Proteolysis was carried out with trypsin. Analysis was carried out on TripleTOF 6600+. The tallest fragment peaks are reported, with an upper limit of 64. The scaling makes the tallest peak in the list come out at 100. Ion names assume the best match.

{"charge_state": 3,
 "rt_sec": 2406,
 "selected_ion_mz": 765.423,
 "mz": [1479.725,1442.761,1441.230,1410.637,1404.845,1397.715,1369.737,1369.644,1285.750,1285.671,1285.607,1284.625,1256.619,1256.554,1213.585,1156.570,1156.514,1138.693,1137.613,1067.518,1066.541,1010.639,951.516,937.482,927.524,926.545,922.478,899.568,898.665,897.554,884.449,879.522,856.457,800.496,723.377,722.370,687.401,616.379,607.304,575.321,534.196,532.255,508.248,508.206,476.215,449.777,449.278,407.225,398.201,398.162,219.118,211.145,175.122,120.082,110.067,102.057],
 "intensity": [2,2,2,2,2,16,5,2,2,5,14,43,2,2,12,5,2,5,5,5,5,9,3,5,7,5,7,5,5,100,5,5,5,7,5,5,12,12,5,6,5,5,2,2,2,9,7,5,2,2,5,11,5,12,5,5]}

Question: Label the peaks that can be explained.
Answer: 120.08 imm(F) | 175.12 y1 | 211.15 b2-NH3 | 449.28 y8++ | 575.32 b5 | 607.30 b11++ | 616.38 y5 | 687.40 y6 | 800.50 y7 | 897.55 y8 | 922.48 b8 | 951.52 y18-H2O++ | 1010.64 y9 | 1138.69 y11 | 1156.57 b10 | 1213.59 b11 | 1284.63 b12 | 1285.75 y12 | 1397.72 b13

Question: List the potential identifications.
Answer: KVFEAFAESFGALPLATLINR, firm